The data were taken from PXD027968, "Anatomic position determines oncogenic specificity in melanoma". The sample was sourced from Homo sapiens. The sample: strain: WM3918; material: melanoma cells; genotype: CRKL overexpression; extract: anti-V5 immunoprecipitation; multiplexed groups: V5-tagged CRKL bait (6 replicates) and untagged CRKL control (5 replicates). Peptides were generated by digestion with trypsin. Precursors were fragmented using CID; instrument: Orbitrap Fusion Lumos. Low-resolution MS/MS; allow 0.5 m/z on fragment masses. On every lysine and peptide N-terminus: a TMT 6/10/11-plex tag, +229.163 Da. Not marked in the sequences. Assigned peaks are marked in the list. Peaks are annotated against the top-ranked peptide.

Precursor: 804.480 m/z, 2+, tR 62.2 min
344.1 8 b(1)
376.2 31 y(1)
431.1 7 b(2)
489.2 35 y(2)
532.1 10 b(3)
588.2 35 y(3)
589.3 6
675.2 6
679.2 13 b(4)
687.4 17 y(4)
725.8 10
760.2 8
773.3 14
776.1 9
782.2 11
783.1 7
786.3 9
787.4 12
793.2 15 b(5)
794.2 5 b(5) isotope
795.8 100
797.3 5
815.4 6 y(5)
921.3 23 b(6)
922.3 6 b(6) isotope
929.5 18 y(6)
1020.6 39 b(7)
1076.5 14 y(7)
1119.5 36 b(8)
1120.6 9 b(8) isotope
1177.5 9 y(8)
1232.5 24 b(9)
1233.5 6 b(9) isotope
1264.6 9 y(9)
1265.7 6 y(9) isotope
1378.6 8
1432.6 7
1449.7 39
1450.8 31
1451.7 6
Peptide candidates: {"NSTFNQVVLK": "firm, 99%"}
Elemental formula: C67[13C]8H124N16[15N]2O20
Monoisotopic mass: 1606.9448 Da
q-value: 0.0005
Protein: Large ribosomal subunit protein eL18 (RPL18, Q07020)
Position in protein: 40-49
Protein's organism: Homo sapiens